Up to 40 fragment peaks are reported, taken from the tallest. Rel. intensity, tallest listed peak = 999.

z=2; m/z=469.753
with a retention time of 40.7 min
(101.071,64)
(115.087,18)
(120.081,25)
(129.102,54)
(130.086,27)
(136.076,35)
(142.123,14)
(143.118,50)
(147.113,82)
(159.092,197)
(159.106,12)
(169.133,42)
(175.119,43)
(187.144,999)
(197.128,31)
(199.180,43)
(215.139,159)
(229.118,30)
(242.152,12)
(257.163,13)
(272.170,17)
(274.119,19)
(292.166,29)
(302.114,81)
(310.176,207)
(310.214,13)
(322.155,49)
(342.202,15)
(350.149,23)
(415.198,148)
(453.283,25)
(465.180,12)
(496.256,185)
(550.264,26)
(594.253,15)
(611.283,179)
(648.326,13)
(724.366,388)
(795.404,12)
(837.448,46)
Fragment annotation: {"y1 +K": 147.113, "y2 +Y": 310.176, "y3 +W": 496.256, "y4 +D": 611.283, "y5 +I": 724.366, "y6 +L": 837.448, "b2 +TL": 215.139, "y1-H2O": 129.102, "y1-NH3": 130.086, "y2-H2O": 292.166, "y4-NH3": 594.253, "b2-H2O": 197.128, "b3-H2O": 310.214, "a2": 187.144, "int. ID": 229.118, "int. DW-CO": 274.119, "int. DW": 302.114, "int. WY-CO": 322.155, "int. LID": 342.202, "int. WY": 350.149, "int. IDW": 415.198, "int. DWY": 465.180, "imm(Y)": 136.076, "imm(W)": 159.092}
Best candidate: TLIDWYK
Match probability: 99%
Modifications: none
Chemical formula: C46H67N9O12
Backbone bonds with an ion: 6 of 6
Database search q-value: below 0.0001
Organism: Saccharomyces cerevisiae
Order taken from the database: none

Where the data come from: The analysed material came from Saccharomyces cerevisiae. Conditions of this sample: method: Orbitrap Fusion Lumos, C-terminal FLAG tag dataset. The proteins were cleaved with trypsin.